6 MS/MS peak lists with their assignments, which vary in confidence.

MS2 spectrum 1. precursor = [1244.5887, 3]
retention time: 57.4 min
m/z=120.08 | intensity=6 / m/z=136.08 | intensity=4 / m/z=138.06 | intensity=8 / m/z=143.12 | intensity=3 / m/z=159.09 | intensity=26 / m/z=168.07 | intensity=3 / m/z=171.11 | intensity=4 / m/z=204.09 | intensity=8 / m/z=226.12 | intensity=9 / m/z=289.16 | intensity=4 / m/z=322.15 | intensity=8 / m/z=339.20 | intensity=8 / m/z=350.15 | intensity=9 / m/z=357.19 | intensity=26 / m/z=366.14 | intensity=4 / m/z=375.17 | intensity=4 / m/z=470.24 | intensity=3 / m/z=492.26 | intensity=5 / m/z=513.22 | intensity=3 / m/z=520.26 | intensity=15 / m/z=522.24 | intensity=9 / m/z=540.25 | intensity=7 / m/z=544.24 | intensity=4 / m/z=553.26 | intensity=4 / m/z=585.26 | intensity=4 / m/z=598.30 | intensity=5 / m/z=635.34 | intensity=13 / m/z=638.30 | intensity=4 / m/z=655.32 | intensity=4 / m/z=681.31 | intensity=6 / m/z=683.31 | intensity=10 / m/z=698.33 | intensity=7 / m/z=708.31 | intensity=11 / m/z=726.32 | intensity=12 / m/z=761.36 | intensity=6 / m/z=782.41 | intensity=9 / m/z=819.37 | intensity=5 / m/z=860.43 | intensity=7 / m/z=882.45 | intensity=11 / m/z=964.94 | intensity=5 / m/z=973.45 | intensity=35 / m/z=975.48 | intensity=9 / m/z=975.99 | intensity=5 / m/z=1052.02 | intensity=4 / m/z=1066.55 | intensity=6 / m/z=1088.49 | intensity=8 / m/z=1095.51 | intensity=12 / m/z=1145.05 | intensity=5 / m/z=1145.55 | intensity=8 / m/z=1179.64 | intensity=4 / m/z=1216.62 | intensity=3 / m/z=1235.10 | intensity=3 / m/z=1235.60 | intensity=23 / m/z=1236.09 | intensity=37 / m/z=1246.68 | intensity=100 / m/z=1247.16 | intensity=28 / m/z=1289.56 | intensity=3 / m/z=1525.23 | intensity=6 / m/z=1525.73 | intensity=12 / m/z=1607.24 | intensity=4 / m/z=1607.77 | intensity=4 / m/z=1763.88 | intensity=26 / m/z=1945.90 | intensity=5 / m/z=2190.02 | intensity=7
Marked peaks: 973.45 = y17++; 357.19 = b3; 159.09 = immonium W; 520.26 = b4; 1525.73 = b26++; 1095.51 = y19++; 683.31 = b5; 522.24 = int. MQYV; 1145.55 = y20++ iso1; 339.20 = int. PQI; 1088.49 = y9; 2190.02 = y19; 120.08 = immonium F; 761.36 = int. PQIMQY; 1525.23 = y26++; 492.26 = a4; 1145.05 = y20++; 1945.90 = y17; 819.37 = y6; 964.94 = y17-NH3++; 598.30 = int. PQIMQ; 655.32 = a5; 553.26 = y4; 171.11 = b2; 136.08 = immonium Y; 544.24 = int. PPFSD; 143.12 = a2; 513.22 = int. WYY; 470.24 = int. PQIM
Candidate: AVWYYPQIMQYVPFPPFSDISNPTAHENYEK
Probability: 0.90
Other candidates: n/a
Molecular formula: C177H243N39O49S
Matched intensity: 39%
Protein match: Alpha-S1-casein (CSN1S1, P47710)
Position in protein: 148-178

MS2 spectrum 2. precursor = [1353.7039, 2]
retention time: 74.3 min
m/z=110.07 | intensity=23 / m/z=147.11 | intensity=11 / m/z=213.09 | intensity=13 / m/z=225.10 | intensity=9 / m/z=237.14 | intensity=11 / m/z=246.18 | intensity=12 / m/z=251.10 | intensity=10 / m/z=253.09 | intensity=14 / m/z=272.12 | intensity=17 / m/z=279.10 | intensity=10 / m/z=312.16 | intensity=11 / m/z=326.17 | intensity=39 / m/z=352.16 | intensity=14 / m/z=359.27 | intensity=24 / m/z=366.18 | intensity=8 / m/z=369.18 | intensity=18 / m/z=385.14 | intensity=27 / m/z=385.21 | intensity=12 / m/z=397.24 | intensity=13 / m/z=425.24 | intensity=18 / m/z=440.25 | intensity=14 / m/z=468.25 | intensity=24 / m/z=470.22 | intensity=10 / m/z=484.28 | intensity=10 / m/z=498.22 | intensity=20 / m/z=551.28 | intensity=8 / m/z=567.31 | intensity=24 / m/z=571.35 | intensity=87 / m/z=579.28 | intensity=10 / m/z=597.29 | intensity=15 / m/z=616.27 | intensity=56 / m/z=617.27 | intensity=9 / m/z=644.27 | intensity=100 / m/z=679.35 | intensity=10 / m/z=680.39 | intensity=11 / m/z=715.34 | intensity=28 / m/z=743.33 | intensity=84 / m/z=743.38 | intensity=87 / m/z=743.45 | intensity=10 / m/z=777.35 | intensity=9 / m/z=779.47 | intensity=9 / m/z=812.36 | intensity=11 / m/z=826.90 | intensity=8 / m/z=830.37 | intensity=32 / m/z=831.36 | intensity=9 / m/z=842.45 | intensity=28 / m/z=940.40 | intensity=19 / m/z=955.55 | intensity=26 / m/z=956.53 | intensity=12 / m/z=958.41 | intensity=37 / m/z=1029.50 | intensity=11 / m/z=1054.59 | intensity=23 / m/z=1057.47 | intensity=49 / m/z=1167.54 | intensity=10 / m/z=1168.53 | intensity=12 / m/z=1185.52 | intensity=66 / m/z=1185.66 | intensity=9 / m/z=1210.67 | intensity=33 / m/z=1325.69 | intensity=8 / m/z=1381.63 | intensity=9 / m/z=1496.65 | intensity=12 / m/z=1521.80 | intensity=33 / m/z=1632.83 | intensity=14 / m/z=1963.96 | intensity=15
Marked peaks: 644.27 = b5; 743.38 = y7; 743.33 = b6; 616.27 = a5; 326.17 = int. PDL; 830.37 = b7; 715.34 = a6; 842.45 = y8; 955.55 = y9; 567.31 = int. PVDGVV; 468.25 = int. PVDGV; 110.07 = immonium H; 425.24 = int. LVDP; 369.18 = int. PVDG; 272.12 = int. VDG; 352.16 = int. DHV; 1168.53 = b10-NH3; 312.16 = int. PVD; 812.36 = b7-H2O; 251.10 = a2; 279.10 = b2; 1167.54 = b10-H2O; 777.35 = b14++; 366.18 = int. IDH; 826.90 = b15++
Candidate: DYIDHVSQVQPVDGVVLVDPDLVKG
Probability: 0.90
Other candidates: n/a
Molecular formula: C121H192N30O40
Matched intensity: 49%
Protein match: S-arrestin (SAG, P10523)
Position in protein: 34-58

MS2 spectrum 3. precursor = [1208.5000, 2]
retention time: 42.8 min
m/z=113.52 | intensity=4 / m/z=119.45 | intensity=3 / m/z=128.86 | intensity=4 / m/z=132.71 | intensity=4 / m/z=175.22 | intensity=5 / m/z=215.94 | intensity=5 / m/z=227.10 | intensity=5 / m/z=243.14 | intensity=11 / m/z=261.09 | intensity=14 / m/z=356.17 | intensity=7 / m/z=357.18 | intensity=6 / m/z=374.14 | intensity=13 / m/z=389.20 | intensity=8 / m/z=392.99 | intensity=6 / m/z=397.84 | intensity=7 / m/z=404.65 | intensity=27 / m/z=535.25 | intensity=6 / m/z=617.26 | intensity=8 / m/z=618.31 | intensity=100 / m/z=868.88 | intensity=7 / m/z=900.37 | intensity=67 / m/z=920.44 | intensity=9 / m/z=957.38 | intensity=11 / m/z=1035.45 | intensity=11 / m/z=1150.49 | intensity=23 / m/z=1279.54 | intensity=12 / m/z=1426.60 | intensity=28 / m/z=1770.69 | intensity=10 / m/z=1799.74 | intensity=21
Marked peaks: 618.31 = y6; 900.37 = y16++; 1426.60 = y13; 1150.49 = y11; 1799.74 = y16; 261.09 = b2; 374.14 = int. PEM[Oxidation]; 1279.54 = y12; 1035.45 = y10; 243.14 = int. LE; 957.38 = y17++; 920.44 = y9; 617.26 = b5; 389.20 = int. PGPH; 356.17 = b3-H2O; 357.18 = int. LEN; 227.10 = int. PE
Candidate: EMLENPEM[Oxidation]FEDDSSQPGPHPN
Probability: 0.90
Other candidates: n/a
Molecular formula: C100H146N26O40S2
Matched intensity: 80%
Protein match: Retinoic acid receptor gamma (RARG, P13631)
Position in protein: 414-434

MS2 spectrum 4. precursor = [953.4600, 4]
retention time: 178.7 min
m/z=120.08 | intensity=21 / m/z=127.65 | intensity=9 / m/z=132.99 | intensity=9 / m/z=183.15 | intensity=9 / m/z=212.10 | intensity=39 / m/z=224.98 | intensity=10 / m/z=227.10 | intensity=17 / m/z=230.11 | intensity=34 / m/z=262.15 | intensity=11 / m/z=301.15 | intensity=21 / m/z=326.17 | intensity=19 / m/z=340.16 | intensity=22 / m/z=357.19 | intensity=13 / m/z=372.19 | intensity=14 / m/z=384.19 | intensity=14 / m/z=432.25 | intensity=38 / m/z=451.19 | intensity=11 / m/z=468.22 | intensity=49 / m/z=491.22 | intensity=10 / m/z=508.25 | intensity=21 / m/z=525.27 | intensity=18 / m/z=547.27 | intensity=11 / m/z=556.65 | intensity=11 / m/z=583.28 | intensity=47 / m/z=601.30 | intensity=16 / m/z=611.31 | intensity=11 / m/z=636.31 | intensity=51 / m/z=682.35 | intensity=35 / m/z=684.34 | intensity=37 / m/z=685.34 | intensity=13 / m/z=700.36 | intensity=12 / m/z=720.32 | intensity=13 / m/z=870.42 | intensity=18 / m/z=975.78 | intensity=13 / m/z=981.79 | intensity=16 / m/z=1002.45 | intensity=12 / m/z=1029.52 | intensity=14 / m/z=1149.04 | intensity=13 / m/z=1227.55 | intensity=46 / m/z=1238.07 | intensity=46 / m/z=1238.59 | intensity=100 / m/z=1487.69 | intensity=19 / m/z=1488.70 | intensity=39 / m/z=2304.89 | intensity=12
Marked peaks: 636.31 = int. PAPNQQ; 468.22 = int. PNQQ; 583.28 = b7-H2O; 1227.55 = y10; 1238.07 = y20++; 212.10 = b3-H2O; 1488.70 = y12 iso1; 432.25 = y4; 684.34 = y6; 682.35 = b8-H2O; 230.11 = b3; 340.16 = int. PNQ; 301.15 = b4; 120.08 = immonium F; 508.25 = int. PAPNQ; 326.17 = int. PEV; 1487.69 = y12; 870.42 = y7; 227.10 = int. PE; 601.30 = b7; 384.19 = b5-H2O; 372.19 = int. AATQ; 700.36 = b8; 262.15 = y2; 547.27 = y5; 491.22 = y8-H2O++
Candidate: SAAATQAVPAPNQQPEVFC[Carbamidomethyl]NQIFINNEWHDAVSR as its M+1 isotope
Probability: 0.75
Other candidates: SAAATQAVPAPNQQPEVFC[Carbamidomethyl]N[Deamidated]QIFINNEWHDAVSR (0.10); other (0.15)

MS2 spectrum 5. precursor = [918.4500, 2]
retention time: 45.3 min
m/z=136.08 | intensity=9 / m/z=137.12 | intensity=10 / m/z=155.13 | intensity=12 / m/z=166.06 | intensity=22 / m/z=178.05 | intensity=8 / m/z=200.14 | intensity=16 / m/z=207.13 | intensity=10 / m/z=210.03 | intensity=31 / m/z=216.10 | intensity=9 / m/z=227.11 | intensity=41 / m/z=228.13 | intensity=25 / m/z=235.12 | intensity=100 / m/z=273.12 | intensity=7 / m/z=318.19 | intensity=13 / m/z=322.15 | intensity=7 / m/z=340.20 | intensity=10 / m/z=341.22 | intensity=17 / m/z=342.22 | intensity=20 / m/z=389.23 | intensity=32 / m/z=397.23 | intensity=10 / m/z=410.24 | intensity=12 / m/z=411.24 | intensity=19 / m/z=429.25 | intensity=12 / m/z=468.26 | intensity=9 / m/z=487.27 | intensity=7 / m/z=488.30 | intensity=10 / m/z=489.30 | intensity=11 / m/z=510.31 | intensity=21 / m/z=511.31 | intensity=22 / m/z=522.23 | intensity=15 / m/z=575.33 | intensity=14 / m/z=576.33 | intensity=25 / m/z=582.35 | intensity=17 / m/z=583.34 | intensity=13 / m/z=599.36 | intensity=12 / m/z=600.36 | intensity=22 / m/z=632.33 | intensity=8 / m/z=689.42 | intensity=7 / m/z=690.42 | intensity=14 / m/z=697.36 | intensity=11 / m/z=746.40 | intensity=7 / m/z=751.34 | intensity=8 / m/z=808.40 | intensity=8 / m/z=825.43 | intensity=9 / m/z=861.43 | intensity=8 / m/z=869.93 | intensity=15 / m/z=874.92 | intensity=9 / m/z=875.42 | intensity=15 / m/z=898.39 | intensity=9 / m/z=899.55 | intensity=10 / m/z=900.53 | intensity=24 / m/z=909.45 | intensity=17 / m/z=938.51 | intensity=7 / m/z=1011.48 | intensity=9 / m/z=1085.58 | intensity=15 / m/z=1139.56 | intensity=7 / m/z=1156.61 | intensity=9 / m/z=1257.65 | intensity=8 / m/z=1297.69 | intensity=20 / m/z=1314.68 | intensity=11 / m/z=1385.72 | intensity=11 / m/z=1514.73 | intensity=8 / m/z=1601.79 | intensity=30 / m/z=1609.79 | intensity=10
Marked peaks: 235.12 = b2; 227.11 = y2; 1601.79 = y15; 909.45 = prec-H2O++; 1085.58 = y9; 869.93 = y16++; 522.23 = b5; 1385.72 = y13; 1314.68 = y12; 697.36 = y6; 207.13 = a2; 340.20 = y3; 1609.79 = b15; 898.39 = b9; 468.26 = y4; 825.43 = y7; 1156.61 = y10; 1011.48 = b10; 861.43 = y16-NH3++; 751.34 = b8; 808.40 = y7-NH3; 1257.65 = y11; 322.15 = b3; 938.51 = y8; 1139.56 = b11
Candidate: PHSEAGTAFIQTQQLHA
Probability: 0.99
Other candidates: n/a
Molecular formula: C80H122N24O26
Matched intensity: 40%
Protein match: Pyruvate kinase PKM (PKM, P14618)
Position in protein: 4-20

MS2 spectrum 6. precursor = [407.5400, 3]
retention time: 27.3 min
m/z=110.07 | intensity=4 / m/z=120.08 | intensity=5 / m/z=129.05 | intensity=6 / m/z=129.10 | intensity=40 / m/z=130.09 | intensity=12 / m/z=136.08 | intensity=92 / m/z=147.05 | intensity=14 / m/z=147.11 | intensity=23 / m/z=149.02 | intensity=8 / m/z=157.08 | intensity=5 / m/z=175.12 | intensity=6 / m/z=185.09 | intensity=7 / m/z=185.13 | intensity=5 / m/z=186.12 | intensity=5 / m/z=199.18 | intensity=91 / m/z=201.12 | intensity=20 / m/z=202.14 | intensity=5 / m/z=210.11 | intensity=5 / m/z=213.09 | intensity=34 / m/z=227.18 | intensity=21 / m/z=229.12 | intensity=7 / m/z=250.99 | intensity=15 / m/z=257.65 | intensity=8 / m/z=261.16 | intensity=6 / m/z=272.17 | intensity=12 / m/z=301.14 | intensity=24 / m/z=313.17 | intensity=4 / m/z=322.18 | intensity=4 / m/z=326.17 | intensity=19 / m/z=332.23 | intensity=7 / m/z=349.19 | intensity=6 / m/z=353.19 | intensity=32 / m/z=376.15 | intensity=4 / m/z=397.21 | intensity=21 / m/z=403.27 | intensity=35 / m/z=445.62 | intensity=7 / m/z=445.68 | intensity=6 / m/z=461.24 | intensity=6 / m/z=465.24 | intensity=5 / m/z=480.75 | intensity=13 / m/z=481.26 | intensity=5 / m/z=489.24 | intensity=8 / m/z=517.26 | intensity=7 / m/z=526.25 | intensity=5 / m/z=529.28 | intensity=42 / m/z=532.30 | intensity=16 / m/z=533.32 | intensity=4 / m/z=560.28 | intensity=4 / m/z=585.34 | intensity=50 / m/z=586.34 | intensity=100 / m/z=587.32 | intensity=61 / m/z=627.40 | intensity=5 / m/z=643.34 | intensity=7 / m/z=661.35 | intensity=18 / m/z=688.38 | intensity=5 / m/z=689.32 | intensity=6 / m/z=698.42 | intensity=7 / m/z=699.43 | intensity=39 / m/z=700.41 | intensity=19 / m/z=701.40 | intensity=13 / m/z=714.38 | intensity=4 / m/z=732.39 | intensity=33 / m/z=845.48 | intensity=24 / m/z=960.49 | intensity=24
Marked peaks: 136.08 = immonium Y; 529.28 = y10++; 129.10 = y1-H2O; 403.27 = y4; 732.39 = y7; 353.19 = y10+++; 960.49 = y9; 845.48 = y8; 147.11 = y1; 397.21 = int. PDLA; 326.17 = int. PDL; 661.35 = y6; 480.75 = y9++; 130.09 = y1-NH3; 257.65 = y5-H2O++; 489.24 = b4; 643.34 = y6-H2O; 332.23 = y3; 461.24 = a4; 689.32 = b6; 202.14 = y4++; 526.25 = int. PDLAE; 322.18 = y6-H2O++; 714.38 = y7-H2O; 376.15 = b3; 560.28 = b5
Candidate: YPDLAEEAGKK
Probability: 0.90
Other candidates: n/a
Molecular formula: C54H85N13O19
Matched intensity: 43%
Protein match: Sterol carrier protein 2 (SCP2, P22307)
Position in protein: 35-45

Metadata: Organism(s): Homo sapiens. The peptide ions were fragmented by HCD.